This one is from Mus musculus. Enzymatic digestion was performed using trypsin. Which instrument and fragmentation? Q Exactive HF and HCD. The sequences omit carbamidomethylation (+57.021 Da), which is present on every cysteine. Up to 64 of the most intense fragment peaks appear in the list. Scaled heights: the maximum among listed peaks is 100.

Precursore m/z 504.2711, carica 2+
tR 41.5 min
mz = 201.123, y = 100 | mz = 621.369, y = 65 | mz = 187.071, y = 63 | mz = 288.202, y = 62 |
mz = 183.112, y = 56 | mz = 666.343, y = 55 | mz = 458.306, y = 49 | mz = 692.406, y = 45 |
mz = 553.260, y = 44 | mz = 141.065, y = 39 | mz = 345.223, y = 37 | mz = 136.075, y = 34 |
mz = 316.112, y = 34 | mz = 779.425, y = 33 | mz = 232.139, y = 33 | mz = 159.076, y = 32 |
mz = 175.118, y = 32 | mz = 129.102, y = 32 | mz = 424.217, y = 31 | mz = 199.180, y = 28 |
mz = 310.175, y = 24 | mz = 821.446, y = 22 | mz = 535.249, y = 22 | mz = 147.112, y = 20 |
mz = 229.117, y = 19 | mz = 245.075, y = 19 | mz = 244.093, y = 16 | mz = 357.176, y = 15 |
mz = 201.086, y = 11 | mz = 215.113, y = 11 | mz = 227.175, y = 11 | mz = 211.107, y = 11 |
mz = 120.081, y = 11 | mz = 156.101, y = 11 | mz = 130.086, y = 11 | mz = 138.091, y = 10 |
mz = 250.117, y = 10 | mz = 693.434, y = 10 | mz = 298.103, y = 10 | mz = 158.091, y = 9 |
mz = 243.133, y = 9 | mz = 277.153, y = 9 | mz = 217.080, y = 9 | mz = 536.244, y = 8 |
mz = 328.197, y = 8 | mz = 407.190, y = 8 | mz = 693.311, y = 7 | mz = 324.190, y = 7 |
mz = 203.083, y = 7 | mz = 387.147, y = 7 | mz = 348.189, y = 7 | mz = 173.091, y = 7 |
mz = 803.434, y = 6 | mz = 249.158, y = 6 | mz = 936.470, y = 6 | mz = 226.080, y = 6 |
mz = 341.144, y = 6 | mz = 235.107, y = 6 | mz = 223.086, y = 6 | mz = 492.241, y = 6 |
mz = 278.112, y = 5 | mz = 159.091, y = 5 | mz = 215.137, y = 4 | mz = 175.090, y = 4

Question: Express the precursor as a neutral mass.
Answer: Result 1006.528 Da; calc: (m/z − 1.00728) × 2.

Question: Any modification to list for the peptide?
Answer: No.

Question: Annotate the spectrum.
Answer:
147.11  y1
310.18  y2
424.22  y3
553.26  y4
666.34  y5
779.43  y6
229.12  b2
129.10  y1-H2O
130.09  y1-NH3
407.19  y3-NH3
535.25  y4-H2O
211.11  b2-H2O
324.19  b3-H2O
201.12  a2
357.18  int. LEN
136.08  imm(Y)

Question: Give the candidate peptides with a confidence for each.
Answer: EVLLENYK - 0.99

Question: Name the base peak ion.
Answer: The peak at m/z 201.123 is assigned to a2, which represents the first 2 residues (EV), charge 1+, minus CO.

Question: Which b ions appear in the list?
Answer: b2.

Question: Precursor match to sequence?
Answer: Theory gives m/z 504.2740; the error is then -5.8 ppm.

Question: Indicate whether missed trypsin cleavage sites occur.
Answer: None were missed.